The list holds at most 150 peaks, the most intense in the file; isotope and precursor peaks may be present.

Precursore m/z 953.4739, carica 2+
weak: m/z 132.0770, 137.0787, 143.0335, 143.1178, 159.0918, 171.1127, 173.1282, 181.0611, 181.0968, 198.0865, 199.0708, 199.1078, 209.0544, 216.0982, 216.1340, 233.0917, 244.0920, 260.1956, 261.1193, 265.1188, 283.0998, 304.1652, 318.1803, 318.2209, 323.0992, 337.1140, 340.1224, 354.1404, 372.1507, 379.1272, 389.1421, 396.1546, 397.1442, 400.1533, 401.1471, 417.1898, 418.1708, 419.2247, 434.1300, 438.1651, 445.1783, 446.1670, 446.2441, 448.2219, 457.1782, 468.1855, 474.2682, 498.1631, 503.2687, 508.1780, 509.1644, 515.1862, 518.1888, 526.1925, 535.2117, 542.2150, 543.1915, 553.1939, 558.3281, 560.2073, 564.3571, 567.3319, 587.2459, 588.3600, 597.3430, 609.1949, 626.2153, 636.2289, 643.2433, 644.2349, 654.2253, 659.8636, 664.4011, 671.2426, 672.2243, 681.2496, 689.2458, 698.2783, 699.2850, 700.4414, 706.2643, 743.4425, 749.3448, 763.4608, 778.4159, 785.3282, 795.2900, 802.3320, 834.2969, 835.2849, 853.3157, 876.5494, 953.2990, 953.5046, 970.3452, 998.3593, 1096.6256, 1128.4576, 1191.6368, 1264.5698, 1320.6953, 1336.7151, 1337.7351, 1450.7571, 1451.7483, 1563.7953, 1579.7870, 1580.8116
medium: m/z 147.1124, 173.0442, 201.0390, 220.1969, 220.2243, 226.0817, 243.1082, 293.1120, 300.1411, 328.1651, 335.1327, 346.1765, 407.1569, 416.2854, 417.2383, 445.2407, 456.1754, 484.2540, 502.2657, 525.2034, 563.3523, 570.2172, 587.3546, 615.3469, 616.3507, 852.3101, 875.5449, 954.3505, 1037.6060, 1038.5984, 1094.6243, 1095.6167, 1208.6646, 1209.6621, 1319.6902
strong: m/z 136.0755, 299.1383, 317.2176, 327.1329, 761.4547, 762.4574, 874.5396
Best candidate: YYENQNGYLPTFVGIK
Confidence: 99%
Modifications: none
Theoretical neutral mass: 1904.9309 Da
Precursor mass error: +1.2 ppm
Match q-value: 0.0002
Taxon: Plasmodium falciparum
Neutral mass: 1904.933 Da
Fragment ions: [(147.1124, "y1"), (260.1956, "y2"), (317.2176, "y3"), (416.2854, "y4"), (563.3523, "y5"), (664.4011, "y6"), (761.4547, "y7"), (874.5396, "y8"), (1037.6060, "y9"), (1094.6243, "y10"), (1208.6646, "y11"), (1336.7151, "y12"), (1450.7571, "y13"), (327.1329, "b2"), (456.1754, "b3"), (570.2172, "b4"), (698.2783, "b5"), (743.4425, "y7-H2O"), (1191.6368, "y11-NH3"), (1319.6902, "y12-NH3"), (659.8636, "y12-H2O++"), (438.1651, "b3-H2O"), (553.1939, "b4-NH3"), (681.2496, "b5-NH3"), (795.2900, "b6-NH3"), (852.3101, "b7-NH3"), (1128.4576, "b9-NH3"), (299.1383, "a2"), (143.1178, "GI-CO internal"), (171.1127, "GI internal"), (181.0968, "PT-H2O internal"), (199.1078, "PT internal"), (216.0982, "EN-CO internal"), (226.0817, "EN-H2O internal"), (243.1082, "NQ internal"), (244.0920, "EN internal"), (265.1188, "YE-CO internal"), (293.1120, "YE internal"), (304.1652, "FVG internal"), (328.1651, "PTF-H2O internal"), (335.1327, "NGY internal"), (346.1765, "PTF internal"), (354.1404, "ENQ-H2O internal"), (372.1507, "ENQ internal"), (389.1421, "YEN-H2O internal"), (407.1569, "YEN internal"), (445.2407, "PTFV internal"), (502.2657, "PTFVG internal"), (535.2117, "YENQ internal"), (615.3469, "PTFVGI internal"), (136.0755, "imm Y"), (137.0787, "imm Y M+1"), (300.1411, "a2 M+1"), (318.2209, "y3 M+1"), (446.2441, "PTFV internal M+1"), (457.1782, "b3 M+1"), (503.2687, "PTFVG internal M+1"), (564.3571, "y5 M+1"), (616.3507, "PTFVGI internal M+1"), (699.2850, "b5 M+1"), (762.4574, "y7 M+1"), (763.4608, "y7 M+2"), (853.3157, "b7-NH3 M+1"), (875.5449, "y8 M+1"), (876.5494, "y8 M+2"), (1209.6621, "y11 M+1"), (1320.6953, "y12-NH3 M+1"), (1451.7483, "y13 M+1")]

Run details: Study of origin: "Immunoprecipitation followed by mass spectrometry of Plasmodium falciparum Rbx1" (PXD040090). Derived from Plasmodium falciparum 3D7. Sample conditions: treatment: Myc-Trap immunoprecipitation; extract: anti-Myc immunoprecipitate eluate. enzyme=trypsin. Instrument used: Q Exactive HF. Fragmentation used: HCD.